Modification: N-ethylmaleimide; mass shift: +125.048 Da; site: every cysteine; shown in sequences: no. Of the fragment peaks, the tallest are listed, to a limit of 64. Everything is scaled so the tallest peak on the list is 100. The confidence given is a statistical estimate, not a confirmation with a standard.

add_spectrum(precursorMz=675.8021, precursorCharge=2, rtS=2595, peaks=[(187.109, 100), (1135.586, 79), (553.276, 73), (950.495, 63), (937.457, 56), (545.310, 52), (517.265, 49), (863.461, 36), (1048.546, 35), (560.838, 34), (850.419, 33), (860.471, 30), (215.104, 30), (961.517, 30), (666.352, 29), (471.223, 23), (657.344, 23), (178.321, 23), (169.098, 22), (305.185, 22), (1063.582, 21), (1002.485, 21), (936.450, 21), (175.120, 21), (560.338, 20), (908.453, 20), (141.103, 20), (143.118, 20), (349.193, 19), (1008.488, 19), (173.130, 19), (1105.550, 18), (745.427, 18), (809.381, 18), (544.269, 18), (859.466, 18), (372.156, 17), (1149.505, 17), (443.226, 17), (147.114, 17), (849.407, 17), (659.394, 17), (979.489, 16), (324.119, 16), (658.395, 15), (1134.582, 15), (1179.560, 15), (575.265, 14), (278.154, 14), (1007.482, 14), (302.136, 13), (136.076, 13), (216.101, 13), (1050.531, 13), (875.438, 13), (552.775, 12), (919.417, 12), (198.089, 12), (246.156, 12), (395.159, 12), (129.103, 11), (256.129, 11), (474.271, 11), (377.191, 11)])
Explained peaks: y1 +K 147.114 | y2 +M 278.154 | y3 +A 349.193 | y5 +PV 545.310 | y8 +NDT 875.438 | y1-H2O 129.103 | Y immonium 136.076
Sequence: [Gln->pyro-Glu]-QYSNNDTPVAMK
Est. probability: 90%
PTMs: cyclisation to pyroglutamate on the N-terminus
Chemical formula: C57H87N15O21S
Theoretical neutral mass: 1349.5922 Da
Precursor error: -1.9 ppm
Matched intensity: 9%
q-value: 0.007
Precursor neutral mass: 1349.590 Da
Residues the ladder does not order: Q1-N4, N5-T7, P8-V9
Looks chimeric with: DVSSTNSLAEVAR, 2+, precursor 674.84. Ions: y1 175.120 | b2 215.104 | y2 246.156 | b3 302.136 | y4 474.271 | y6 658.395 | y7 745.427 | y8 859.466 | y11 1134.582

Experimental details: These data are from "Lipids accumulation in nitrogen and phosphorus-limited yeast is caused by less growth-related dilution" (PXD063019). Species listed for the study: Yarrowia lipolytica and Rhodotorula toruloides. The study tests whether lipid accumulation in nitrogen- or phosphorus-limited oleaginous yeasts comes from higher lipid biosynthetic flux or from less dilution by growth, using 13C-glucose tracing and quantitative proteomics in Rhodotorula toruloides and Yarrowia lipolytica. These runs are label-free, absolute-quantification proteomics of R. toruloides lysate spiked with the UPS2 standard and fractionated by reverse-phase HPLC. Recorded for this sample: strain: IFO0880; material: cells; method: label-free data-dependent acquisition, Orbitrap Fusion Lumos. For digestion, trypsin was used. Fragment ions were generated by HCD.